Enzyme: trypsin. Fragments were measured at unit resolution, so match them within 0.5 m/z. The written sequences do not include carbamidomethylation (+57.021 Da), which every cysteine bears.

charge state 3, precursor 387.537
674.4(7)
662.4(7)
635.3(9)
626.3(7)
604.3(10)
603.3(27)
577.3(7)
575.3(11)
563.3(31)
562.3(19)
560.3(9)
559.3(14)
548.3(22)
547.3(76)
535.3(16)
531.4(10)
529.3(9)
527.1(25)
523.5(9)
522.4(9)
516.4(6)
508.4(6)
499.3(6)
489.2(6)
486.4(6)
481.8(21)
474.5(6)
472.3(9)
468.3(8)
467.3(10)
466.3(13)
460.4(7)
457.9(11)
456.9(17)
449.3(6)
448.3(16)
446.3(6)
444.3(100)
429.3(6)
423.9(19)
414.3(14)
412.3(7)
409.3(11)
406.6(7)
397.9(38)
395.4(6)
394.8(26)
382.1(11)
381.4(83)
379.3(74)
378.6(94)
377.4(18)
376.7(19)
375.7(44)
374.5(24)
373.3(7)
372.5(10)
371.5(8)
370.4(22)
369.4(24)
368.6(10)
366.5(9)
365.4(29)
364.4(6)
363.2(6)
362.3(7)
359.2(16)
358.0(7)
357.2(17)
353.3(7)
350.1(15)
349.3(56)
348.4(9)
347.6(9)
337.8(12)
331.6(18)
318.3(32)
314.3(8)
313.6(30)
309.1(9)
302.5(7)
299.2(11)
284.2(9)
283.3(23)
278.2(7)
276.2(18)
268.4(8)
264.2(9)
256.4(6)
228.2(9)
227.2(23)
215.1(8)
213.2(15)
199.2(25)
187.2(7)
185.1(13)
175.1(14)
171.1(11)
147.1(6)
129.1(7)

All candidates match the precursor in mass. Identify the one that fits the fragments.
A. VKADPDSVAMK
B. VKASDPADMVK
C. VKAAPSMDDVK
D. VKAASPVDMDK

The answer is A.

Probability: 0.99
Peaks accounted for:
129.1: y1-H2O
147.1: y1
268.4: y5²⁺
278.2: y2
299.2: b3
313.6: b6²⁺
349.3: y3
350.1: y3 M+1
357.2: b7²⁺
374.5: y7²⁺
397.9: b8-H2O²⁺
414.3: b4
448.3: y4
449.3: y4 M+1
531.4: y10²⁺
535.3: y5
626.3: b6